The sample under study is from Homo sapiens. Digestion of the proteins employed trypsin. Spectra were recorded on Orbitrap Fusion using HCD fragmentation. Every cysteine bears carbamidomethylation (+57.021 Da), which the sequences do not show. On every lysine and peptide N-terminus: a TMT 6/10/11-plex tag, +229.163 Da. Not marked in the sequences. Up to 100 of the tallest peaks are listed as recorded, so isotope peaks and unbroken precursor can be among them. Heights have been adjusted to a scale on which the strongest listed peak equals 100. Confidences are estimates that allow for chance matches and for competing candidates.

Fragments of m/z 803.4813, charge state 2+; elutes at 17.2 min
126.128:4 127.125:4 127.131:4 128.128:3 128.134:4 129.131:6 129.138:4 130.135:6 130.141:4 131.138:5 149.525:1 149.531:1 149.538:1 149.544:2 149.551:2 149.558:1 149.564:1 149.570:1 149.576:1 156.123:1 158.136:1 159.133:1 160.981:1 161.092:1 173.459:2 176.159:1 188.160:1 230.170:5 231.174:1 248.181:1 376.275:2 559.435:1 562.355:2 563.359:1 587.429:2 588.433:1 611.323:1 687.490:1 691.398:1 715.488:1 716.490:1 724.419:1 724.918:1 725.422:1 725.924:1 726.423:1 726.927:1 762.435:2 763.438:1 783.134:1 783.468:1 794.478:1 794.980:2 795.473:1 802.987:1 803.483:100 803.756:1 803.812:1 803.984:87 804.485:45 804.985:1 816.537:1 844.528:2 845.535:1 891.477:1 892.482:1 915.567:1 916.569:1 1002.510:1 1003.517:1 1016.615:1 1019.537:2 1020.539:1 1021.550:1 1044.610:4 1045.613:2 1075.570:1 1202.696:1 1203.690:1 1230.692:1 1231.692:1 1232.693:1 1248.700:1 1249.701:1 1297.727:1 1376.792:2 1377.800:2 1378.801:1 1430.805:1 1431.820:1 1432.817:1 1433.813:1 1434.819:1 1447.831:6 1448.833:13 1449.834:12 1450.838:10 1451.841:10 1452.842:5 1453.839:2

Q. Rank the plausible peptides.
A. KQEAEWK [99%]

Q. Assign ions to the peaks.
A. 126.128 is reporter | 127.125 is reporter | 127.131 is reporter | 128.128 is reporter | 128.134 is reporter | 129.131 is reporter | 129.138 is reporter | 130.135 is reporter | 130.141 is reporter | 131.138 is reporter | 230.170 is whole tag | 231.174 is whole tag isotope | 376.275 is y(1) | 559.435 is a(1) | 562.355 is y(2) | 563.359 is y(2) isotope | 587.429 is b(1) | 588.433 is b(1) isotope | 687.490 is a(2) | 691.398 is y(3) | 715.488 is b(2) | 716.490 is b(2) isotope | 762.435 is y(4) | 763.438 is y(4) isotope | 794.478 is p-H2O^2 | 794.980 is p-H2O^2 isotope | 803.483 is p^2 | 803.984 is p^2 isotope | 804.485 is p^2 2nd isotope | 804.985 is p^2 3rd isotope | 816.537 is a(3) | 844.528 is b(3) | 845.535 is b(3) isotope | 891.477 is y(5) | 892.482 is y(5) isotope | 915.567 is b(4) | 916.569 is b(4) isotope | 1002.510 is y(6)-NH3 | 1003.517 is y(6)-NH3 isotope | 1016.615 is a(5) | 1019.537 is y(6) | 1020.539 is y(6) isotope | 1021.550 is y(6) 2nd isotope | 1044.610 is b(5) | 1045.613 is b(5) isotope | 1202.696 is a(6) | 1203.690 is a(6) isotope | 1230.692 is b(6) | 1231.692 is b(6) isotope | 1232.693 is b(6) 2nd isotope